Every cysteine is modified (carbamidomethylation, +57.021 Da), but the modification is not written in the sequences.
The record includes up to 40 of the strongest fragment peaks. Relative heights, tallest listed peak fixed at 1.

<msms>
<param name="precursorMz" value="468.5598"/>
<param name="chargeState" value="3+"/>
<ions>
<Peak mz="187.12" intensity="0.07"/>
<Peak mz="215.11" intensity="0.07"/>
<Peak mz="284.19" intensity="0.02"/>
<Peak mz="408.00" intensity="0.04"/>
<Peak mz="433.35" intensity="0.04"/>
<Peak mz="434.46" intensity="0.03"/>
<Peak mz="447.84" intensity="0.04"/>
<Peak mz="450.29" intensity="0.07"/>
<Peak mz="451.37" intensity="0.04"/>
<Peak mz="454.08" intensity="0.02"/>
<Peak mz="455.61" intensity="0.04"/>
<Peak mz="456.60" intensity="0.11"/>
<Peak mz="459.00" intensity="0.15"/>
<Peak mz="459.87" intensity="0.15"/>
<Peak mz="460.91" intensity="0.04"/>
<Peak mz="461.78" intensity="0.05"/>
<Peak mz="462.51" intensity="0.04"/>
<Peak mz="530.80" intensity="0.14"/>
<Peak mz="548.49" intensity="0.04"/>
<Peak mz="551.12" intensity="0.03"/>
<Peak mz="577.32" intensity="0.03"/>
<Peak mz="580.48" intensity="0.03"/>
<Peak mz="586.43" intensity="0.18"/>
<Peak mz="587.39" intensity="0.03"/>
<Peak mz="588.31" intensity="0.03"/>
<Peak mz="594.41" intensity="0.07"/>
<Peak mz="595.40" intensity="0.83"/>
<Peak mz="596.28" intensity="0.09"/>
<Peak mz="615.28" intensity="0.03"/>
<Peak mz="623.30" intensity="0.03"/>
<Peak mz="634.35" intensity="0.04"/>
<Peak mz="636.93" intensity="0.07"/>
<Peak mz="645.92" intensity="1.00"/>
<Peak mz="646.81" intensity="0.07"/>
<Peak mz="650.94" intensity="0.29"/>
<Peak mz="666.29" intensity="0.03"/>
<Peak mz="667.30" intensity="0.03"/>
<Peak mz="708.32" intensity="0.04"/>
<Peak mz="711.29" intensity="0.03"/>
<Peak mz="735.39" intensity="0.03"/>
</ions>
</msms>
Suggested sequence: ITELHVDGMTCK, very strong
Molecular formula: C58H98N16O20S2
Explained intensity: 57%
What each peak is: 645.92 (y(11) 2+), 595.40 (y(10) 2+), 586.43 (y(10)-H2O 2+), 530.80 (y(9) 2+), 215.11 (b(2)), 187.12 (a(2)), 594.41 (b(5)), 433.35 (b(8) 2+), 711.29 (y(6))

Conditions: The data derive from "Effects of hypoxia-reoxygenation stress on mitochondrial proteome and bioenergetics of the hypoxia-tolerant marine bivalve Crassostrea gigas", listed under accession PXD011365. Derived from Magallana gigas. Protein digestion was performed with trypsin. Fragment m/z values are accurate only to about 0.5.